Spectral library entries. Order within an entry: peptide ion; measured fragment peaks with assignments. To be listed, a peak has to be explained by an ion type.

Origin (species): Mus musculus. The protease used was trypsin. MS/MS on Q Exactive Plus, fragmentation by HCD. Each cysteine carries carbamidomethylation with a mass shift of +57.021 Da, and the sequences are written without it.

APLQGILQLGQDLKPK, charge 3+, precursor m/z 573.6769
m/z=129.102 int=1.00 ann=y1-H2O
m/z=141.102 int=0.24 ann=a2
m/z=147.113 int=0.47 ann=y1
m/z=169.097 int=0.23 ann=b2
m/z=226.154 int=0.18 ann=y2-H2O
m/z=244.165 int=0.76 ann=y2
m/z=299.171 int=0.22 ann=internal LQG
m/z=301.113 int=0.25 ann=internal GQD
m/z=339.202 int=0.24 ann=internal PLQ
m/z=414.198 int=0.28 ann=internal LGQD
m/z=509.306 int=0.22 ann=internal PLQGI
m/z=580.344 int=0.40 ann=b6
m/z=600.369 int=0.20 ann=y5
m/z=693.426 int=0.38 ann=b7
m/z=785.453 int=0.61 ann=y7
m/z=821.493 int=0.30 ann=b8
m/z=898.536 int=0.25 ann=y8
Assignment confidence: firm